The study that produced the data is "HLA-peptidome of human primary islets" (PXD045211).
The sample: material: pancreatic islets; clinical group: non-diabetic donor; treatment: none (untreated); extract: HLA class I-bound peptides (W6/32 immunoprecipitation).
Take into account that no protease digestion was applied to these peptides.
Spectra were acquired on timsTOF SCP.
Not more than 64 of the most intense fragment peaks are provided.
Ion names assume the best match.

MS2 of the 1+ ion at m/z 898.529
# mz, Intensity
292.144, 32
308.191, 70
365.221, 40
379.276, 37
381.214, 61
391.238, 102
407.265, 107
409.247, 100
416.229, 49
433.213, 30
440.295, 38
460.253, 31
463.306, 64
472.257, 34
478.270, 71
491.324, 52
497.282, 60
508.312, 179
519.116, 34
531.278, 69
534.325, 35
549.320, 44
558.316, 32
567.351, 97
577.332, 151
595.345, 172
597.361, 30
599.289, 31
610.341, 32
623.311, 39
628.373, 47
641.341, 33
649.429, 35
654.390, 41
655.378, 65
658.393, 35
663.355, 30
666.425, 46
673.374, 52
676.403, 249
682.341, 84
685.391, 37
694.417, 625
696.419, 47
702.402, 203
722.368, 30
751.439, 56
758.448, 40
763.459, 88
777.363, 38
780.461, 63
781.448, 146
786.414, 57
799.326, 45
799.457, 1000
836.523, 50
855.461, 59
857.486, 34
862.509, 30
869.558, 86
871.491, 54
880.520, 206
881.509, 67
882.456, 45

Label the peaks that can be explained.
702.402 y7; 799.457 y8; 407.265 b4; 508.312 b5; 595.345 b6; 694.417 b7; 781.448 b8; 577.332 b6-H2O; 676.403 b7-H2O; 379.276 a4; 567.351 a6; 666.425 a7; 880.520 parent-H2O; 409.247 internal PPLT; 881.509 parent-H2O isotope

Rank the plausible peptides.
VPPLTSVSV (very high, 99%)